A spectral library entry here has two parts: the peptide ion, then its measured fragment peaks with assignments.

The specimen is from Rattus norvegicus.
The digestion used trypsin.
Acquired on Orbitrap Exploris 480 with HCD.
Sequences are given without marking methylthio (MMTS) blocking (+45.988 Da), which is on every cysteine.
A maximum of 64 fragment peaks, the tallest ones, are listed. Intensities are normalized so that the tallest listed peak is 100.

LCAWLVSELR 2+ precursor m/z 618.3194
110.07/8  120.08/86  129.07/7  129.10/13  136.08/43  143.12/7  147.11/14  159.09/42[imm. W]
171.11/7  171.15/14  175.12/16[y1+]  183.11/14  183.15/19  185.13/11  185.16/16[int(LV-CO)]  187.09/16
187.11/7[int(VS)]  197.13/6  201.12/13  211.14/13  213.16/7[int(LV)]  221.13/15  229.12/44  230.13/10
233.16/8  235.09/44[a2+]  254.15/19  258.12/14  263.09/39[b2+]  283.14/22  288.20/23[y2+]  328.19/27
333.19/10  334.13/23[b3+]  371.20/12  407.12/10[int(CAW)]  492.21/13[a4+]  504.28/45[y4+]  511.78/17  512.30/11
520.20/13[b4+]  578.24/9  603.35/88[y5+]  665.28/9  675.36/8  716.43/100[y6+]  751.42/7  804.41/14
808.43/58  812.34/22  818.48/7  902.51/59[y7+]  907.50/33  917.48/12  925.46/8  973.55/60[y8+]
988.52/10  1006.58/14  1022.54/22  1075.55/26  1121.60/16  1122.55/34[y9+]  1123.54/17  1174.63/16
Confidence: almost certain, 99%

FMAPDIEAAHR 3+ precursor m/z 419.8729
110.07/6[imm. H]  115.09/3  116.07/17  120.08/100[imm. F]  129.10/3  136.08/3  141.10/13[int(AP-CO)]  145.10/5
147.11/4  157.13/5  158.10/7  169.10/9[int(AP)]  173.09/4  175.09/9[int(MA-CO)]  175.12/19[y1+]  185.09/9[int(PD-CO)]
201.12/4  203.08/5[int(MA)]  203.12/85  213.09/39[int(PD)]  226.12/5  227.63/2[y4++]  235.09/3  251.12/62[a2+]
251.15/3  263.09/5  279.12/25[b2+]  283.15/5[y5-H2O++]  284.12/20[int(APD)]  298.18/3  303.49/4[y8+++]  312.18/10[y2+]
324.70/3  326.17/9[int(PDI)]  347.19/3  348.69/5[y6++]  350.15/10[b3+]  369.21/8  383.22/17[y3+]  397.21/2
406.21/6[y7++]  445.73/5[y8-H2O++]  454.25/42[y4+]  454.33/2  454.73/88[y8++]  480.26/2  481.24/2[y9-H2O++]  490.25/22[y9++]
526.26/3  552.30/3  562.24/3[b5+]  565.29/5[y5-H2O+]  566.28/3  574.36/2  583.29/52[y5+]  593.34/5
613.38/5  696.38/32[y6+]  725.40/3  794.39/3  811.41/44[y7+]  811.59/3  908.45/14[y8+]  909.47/5
Confidence: almost certain, 99%

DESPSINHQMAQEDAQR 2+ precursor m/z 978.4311
123.89/4  139.84/4  175.12/12[y1+]  185.09/7[int(SP)]  245.08/5[b2+]  280.16/5  332.11/7[b3+]  374.21/38[y3+]
412.22/7[int(PSIN)]  489.24/9[y4+]  498.18/7[b5-H2O+]  516.19/7[b5+]  589.09/4  607.27/11[y10++]  611.27/10[b6-H2O+]  618.29/5[y5+]
619.27/4  664.29/17[y11++]  712.31/4[y12-NH3++]  720.83/10[y12++]  721.32/5  746.34/15[y6+]  804.36/16[y14-NH3++]  808.37/5
812.88/100[y14++]  817.38/28[y7+]  847.39/9[y15-H2O++]  847.88/12[y15-NH3++]  852.39/5[a8+]  853.39/6  856.39/59[y15++]  880.38/20[b8+]
911.92/5[y16-H2O++]  912.40/7[y16-NH3++]  920.92/23[y16++]  926.90/4  948.42/38[y8+]  960.91/10  969.42/26[precursor-H2O++]  969.92/85[precursor-NH3++]
1008.44/15[b9+]  1076.48/38[y9+]  1139.48/10[b10+]  1210.51/7[b11+]  1213.54/30[y10+]  1310.55/7[y11-NH3+]  1327.58/46[y11+]  1338.57/5[b12+]
1339.53/5  1422.61/4  1467.59/5  1582.65/10[b14+]  1624.72/7[y14+]  1781.79/5
Confidence: almost certain, 99%

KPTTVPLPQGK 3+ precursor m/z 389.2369
110.07/20  115.09/5  120.08/20  129.07/3  129.10/24[y1-H2O+]  130.09/11[y1-NH3+]  136.08/38  143.12/4
147.11/21[y1+]  158.09/4  159.08/4  173.13/4  175.12/30  183.15/24[int(PL-CO)]  198.12/5[int(PQ-CO)]  204.13/12[y2+]
211.14/10[int(PL)]  215.12/9  226.12/21[int(PQ)]  226.15/9[b2+]  228.13/4  246.18/5  259.14/4  265.12/8
272.17/3  274.19/5  282.15/4[int(PTT-H2O)]  283.17/21  293.11/4  300.16/4[int(PTT)]  301.15/4  310.19/3
312.69/3[b6++]  314.18/4[y3-H2O+]  315.17/6[y3-NH3+]  320.20/11[y6++]  327.20/6[b3+]  332.19/5[y3+]  340.68/4  342.18/4
371.23/8  372.23/5  380.21/5  381.22/4  394.21/6  410.24/11[b4-H2O+]  411.24/10[y4-H2O+]  428.25/25[b4+]
429.25/100[y4+]  477.25/4  483.29/4  488.31/7  499.33/6[a5+]  509.31/10[b5-H2O+]  527.32/86[b5+]  532.29/4
542.33/7[y5+]  549.31/6  599.35/8  617.35/12  624.38/3[b6+]  639.38/18[y6+]  663.35/10  682.31/4
Confidence: almost certain, 99%